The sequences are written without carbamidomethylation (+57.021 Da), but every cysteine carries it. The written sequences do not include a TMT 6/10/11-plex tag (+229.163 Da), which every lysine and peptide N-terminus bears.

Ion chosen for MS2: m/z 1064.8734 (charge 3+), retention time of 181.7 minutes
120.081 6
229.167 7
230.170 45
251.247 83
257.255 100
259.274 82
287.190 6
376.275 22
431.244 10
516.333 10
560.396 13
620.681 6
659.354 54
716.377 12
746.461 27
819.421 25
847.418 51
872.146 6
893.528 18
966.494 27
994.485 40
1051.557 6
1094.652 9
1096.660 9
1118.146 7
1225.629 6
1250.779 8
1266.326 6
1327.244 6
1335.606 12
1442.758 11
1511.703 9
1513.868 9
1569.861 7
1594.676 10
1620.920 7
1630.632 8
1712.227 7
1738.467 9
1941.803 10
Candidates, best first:
1. GSGIDGMFPEDEESFDKFGEAIK (99%)
Modified residues: only the fixed ones | Molecular formula: C134[13C]12H221N28[15N]3O46S | Explained intensity: 47% | Bonds covered: 12 of 22 | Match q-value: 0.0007
Assignments:
120.081 6 immonium F
229.167 7 unassigned
230.170 45 whole tag
251.247 83 unassigned
257.255 100 unassigned
259.274 82 unassigned
287.190 6 b1
376.275 22 y1
431.244 10 b3
516.333 10 unassigned
560.396 13 y3
620.681 6 unassigned
659.354 54 b5
716.377 12 b6
746.461 27 y5
819.421 25 a7
847.418 51 b7
872.146 6 unassigned
893.528 18 y6
966.494 27 a8
994.485 40 b8
1051.557 6 unassigned
1094.652 9 unassigned
1096.660 9 unassigned
1118.146 7 unassigned
1225.629 6 unassigned
1250.779 8 y7
1266.326 6 unassigned
1327.244 6 unassigned
1335.606 12 b11
1442.758 11 unassigned
1511.703 9 unassigned
1513.868 9 unassigned
1569.861 7 unassigned
1594.676 10 unassigned
1620.920 7 unassigned
1630.632 8 unassigned
1712.227 7 unassigned
1738.467 9 unassigned
1941.803 10 unassigned

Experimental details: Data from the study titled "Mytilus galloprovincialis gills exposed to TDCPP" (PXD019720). Sample source (organism): Mytilus galloprovincialis. Recorded for this sample: run type: fraction series; material: gills; mixed conditions: control, solvent control (acetone) and TDCPP 10 µg/L at 7 and 28 days; extract: high pH reversed-phase peptide fraction; fraction: fraction 4. The sample was digested using trypsin. The mass spectrometer was LTQ Orbitrap Elite.